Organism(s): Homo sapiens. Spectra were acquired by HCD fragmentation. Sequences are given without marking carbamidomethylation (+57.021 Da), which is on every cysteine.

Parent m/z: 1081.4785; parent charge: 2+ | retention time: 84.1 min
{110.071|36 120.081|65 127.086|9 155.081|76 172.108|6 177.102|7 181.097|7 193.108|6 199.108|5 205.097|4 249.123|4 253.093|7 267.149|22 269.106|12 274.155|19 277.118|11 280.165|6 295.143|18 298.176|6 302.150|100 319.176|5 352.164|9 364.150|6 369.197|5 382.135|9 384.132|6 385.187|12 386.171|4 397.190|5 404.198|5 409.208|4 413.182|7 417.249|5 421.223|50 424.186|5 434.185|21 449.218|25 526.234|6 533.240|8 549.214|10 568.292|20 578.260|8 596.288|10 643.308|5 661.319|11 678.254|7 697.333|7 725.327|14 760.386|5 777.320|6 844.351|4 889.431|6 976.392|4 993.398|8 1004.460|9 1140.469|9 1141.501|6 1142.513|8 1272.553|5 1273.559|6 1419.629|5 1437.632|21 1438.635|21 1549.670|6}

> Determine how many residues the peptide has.
18 residues in total.

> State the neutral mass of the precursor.
2160.942 Da, i.e. (m/z − 1.00728) × 2.

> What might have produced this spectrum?
PGFFFEPTVFTDVEDHMF
Confidence: 0.99

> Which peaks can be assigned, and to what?
110.071 = imm(H) | 120.081 = imm(F) | 127.086 = a2 | 155.081 = b2 | 177.102 = int. GF-CO | 181.097 = int. PT-H2O | 199.108 = int. PT | 205.097 = int. GF | 249.123 = int. FT | 253.093 = int. DH | 267.149 = int. FF-CO | 269.106 = int. HM | 274.155 = a3 | 277.118 = int. FE | 280.165 = int. PTV-H2O | 295.143 = int. FF | 298.176 = int. PTV | 302.150 = b3 | 352.164 = int. GFF | 364.150 = int. FTD | 382.135 = int. EDH | 384.132 = int. DHM | 421.223 = a4 | 424.186 = int. FFE | 434.185 = y3 | 449.218 = b4 | 549.214 = y4 | 568.292 = a5 | 596.288 = b5 | 661.319 = int. PTVFTD | 678.254 = y5 | 697.333 = a6 | 725.327 = b6 | 777.320 = y6 | 993.398 = y8 | 1140.469 = y9 | 1419.629 = y12-H2O | 1437.632 = y12 | 1438.635 = y12 13C

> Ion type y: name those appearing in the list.
y3, y4, y5, y6, y8, y9 and y12.